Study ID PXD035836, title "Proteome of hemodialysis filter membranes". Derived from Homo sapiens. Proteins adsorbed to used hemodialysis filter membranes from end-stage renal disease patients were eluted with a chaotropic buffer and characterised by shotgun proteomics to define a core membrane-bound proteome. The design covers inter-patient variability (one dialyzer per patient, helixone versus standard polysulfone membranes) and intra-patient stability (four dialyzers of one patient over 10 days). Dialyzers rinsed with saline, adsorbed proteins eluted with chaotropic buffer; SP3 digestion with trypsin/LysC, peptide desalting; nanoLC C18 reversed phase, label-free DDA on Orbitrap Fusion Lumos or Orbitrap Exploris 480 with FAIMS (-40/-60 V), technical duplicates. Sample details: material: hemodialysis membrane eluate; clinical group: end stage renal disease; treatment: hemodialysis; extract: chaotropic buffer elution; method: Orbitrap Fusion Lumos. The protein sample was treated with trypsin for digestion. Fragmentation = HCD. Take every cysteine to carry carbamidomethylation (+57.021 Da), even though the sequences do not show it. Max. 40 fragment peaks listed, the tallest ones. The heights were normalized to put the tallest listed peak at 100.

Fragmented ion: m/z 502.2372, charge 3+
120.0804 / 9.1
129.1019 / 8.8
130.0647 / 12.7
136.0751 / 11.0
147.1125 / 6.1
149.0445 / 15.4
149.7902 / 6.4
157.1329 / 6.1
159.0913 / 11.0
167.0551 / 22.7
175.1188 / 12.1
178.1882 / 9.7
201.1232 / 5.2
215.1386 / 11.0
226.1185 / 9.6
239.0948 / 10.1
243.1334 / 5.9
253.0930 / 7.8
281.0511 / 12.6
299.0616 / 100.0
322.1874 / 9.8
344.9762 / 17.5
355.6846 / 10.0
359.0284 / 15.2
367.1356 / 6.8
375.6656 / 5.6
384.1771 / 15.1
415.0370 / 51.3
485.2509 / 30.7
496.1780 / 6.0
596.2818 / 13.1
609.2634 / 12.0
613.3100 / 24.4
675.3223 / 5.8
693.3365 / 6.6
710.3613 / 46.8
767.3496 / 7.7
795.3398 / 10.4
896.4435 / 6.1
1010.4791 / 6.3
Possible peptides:
  LEDHNWPQYFR | 99%
Modifications: none; Calculated mass: 1503.6895 Da; Mass error: +0.2 ppm; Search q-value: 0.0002; Protein match: Meprin A subunit alpha (MEP1A, Q16819); Protein positions: 661-671; Measured neutral mass: 1503.690 Da; Residues whose order the peaks leave open: L1-E2, D3-H4
Ion assignments: 120.0804 immonium F | 136.0751 immonium Y | 159.0913 immonium W | 175.1188 y_1 | 215.1386 a_2 | 243.1334 b_2 | 322.1874 y_2 | 355.6846 y_5^2 | 367.1356 int DHN | 485.2509 y_3 | 496.1780 int EDHN | 596.2818 y_4-NH3 | 609.2634 b_5 | 613.3100 y_4 | 693.3365 y_5-NH3 | 710.3613 y_5 | 767.3496 a_6 | 795.3398 b_6 | 896.4435 y_6 | 1010.4791 y_7